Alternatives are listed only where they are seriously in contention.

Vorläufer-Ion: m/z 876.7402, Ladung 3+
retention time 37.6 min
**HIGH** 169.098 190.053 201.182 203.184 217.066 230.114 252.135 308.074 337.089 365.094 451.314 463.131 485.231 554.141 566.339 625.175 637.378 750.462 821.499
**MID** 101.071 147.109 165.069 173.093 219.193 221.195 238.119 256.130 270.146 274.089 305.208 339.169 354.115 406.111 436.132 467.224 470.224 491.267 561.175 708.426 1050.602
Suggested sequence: [Acetyl]-M[Oxidation]M[Oxidation]C[Carbamidomethyl]GAPSATQPATAETQAIADK[iTRAQ8plex]
Confidence in the match: 90%
Not ruled out: none
Molecular formula: C100[13C]7H178N29[15N]O40S3; Calculated mass: 2627.2184 Da; Intensity explained: 58%; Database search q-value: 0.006; Neutral mass: 2627.199 Da; Order not fixed by the main ion series: C3-G4, P6-E15, T16-Q17
Assigned peaks: imm(Q) = 101.071; b1 = 190.053; internal-APS-H2O = 238.119; internal-PAT-H2O = 252.135; internal-APS = 256.130; internal-PAT = 270.146; b2 = 337.089; internal-M[Oxidation]C[Carbamidomethyl]G = 365.094; internal-M[Oxidation]C[Carbamidomethyl]GA = 436.132; y1 = 451.314; internal-PATAE = 470.224; internal-PSATQ = 485.231; b4 = 554.141; b5-CH4SO = 561.175; y2 = 566.339; b5 = 625.175; y3 = 637.378; y4 = 750.462; y5 = 821.499; y7 = 1050.602

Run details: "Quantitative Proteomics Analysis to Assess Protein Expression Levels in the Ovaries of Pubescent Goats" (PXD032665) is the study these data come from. Sample source (organism): Capra hircus. Sample conditions: strain: Anhui white goat; material: ovary; itraq mix: prepubertal and pubertal ovaries. The protease used was trypsin. Instrument: Q Exactive HF.